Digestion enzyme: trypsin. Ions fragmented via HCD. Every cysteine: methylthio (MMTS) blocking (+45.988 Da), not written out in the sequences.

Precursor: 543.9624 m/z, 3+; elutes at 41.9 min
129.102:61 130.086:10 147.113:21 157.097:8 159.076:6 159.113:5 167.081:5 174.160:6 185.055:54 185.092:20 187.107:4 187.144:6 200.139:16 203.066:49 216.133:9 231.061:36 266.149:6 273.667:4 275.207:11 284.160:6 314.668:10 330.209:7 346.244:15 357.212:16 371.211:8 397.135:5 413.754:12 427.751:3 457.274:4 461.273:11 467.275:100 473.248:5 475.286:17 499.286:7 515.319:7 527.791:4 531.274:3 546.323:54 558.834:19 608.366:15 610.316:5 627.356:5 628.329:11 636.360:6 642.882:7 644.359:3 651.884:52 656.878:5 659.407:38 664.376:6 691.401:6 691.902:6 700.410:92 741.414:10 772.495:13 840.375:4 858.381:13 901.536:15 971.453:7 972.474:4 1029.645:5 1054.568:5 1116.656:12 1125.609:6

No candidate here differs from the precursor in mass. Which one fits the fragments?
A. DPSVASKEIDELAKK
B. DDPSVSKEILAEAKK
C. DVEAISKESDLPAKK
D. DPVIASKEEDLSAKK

Choice B (DDPSVSKEILAEAKK). Matched b and y ion counts: 3 for A, 18 for B, 3 for C and 3 for D.

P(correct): 0.99
Fragment ions: 147.113 [y1], 275.207 [y2], 346.244 [y3], 475.286 [y4], 546.323 [y5], 273.667 [y5^2+], 659.407 [y6], 330.209 [y6^2+], 772.495 [y7], 901.536 [y8], 515.319 [y9^2+], 1116.656 [y10], 558.834 [y10^2+], 608.366 [y11^2+], 651.884 [y12^2+], 700.410 [y13^2+], 467.275 [y13^3+], 231.061 [b2], 858.381 [b8], 129.102 [y1-H2O], 130.086 [y1-NH3], 457.274 [y4-H2O], 642.882 [y12-H2O^2+], 691.401 [y13-H2O^2+], 691.902 [y13-NH3^2+], 397.135 [b4-H2O], 840.375 [b8-H2O], 203.066 [a2], 157.097 [int(PS-CO)], 159.113 [int(SV-CO)], 167.081 [int(PS-H2O)], 185.092 [int(PS)], 187.107 [int(SV)], 200.139 [int(AK)], 216.133 [int(SK)], 266.149 [int(PSV-H2O)], 284.160 [int(PSV)], 499.286 [int(PSVSK)], 628.329 [int(PSVSKE)]